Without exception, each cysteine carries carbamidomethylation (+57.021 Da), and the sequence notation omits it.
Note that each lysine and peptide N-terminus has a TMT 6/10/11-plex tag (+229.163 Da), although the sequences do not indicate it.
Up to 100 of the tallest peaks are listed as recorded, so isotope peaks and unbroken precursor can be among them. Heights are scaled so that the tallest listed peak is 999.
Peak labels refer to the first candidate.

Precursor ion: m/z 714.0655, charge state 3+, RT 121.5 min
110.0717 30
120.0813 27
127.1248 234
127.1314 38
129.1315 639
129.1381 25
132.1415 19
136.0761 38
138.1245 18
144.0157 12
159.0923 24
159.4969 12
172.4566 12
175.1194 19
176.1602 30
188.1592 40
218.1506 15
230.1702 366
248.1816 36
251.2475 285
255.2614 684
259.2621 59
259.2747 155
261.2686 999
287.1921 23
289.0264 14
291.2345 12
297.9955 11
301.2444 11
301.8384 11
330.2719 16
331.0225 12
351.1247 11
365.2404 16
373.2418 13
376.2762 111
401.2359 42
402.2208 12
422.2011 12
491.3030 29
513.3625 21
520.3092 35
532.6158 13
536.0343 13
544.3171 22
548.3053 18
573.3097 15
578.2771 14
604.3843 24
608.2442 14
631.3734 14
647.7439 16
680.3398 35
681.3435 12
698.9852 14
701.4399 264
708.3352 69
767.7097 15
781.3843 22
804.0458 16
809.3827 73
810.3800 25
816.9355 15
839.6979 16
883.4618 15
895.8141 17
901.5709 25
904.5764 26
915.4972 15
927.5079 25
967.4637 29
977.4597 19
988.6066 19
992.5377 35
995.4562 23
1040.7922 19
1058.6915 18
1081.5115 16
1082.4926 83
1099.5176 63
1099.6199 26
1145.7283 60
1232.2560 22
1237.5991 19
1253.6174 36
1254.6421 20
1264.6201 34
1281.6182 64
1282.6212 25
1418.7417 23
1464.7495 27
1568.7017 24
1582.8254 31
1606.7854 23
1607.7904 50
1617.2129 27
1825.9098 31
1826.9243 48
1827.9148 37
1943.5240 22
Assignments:
ion	m/z
y1	376.2762
y2	491.3030
y3	604.3843
y4	701.4399
y5	1058.6915
y6	1145.7283
y11^2	927.5079
b1	287.1921
b2	401.2359
b3	548.3053
b4	708.3352
b5	809.3827
b6	995.4562
b7	1082.4926
b6-H2O	977.4597
b10-NH3^2	816.9355
a2	373.2418
a3	520.3092
a4	680.3398
a5	781.3843
a6	967.4637
imm. F	120.0813
imm. W	159.0923
cleaved tag	230.1702
reporter ion	127.1248
reporter ion	127.1314
reporter ion	129.1315
reporter ion	129.1381
a4 M+1	681.3435
b5 M+1	810.3800
Best match: GNFCTWSKPLDK
Estimated confidence: 99%
Modifications: only the fixed ones
Error: -0.4 ppm
Intensity explained: 40%
Cleavages seen: 11 of 11
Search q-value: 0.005
From protein: Link domain-containing protein (MGAL_10B058414, A0A8B6BRW7)
Residues: 173-184
Organism: Mytilus galloprovincialis
Measured neutral mass: 2139.175 Da
Termini: one end was not made by the enzyme
Residues whose order the peaks leave open: none

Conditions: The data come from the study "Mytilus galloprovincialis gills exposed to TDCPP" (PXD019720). The sample comes from Mytilus galloprovincialis. The protein sample was treated with trypsin for digestion. Which instrument? LTQ Orbitrap Elite.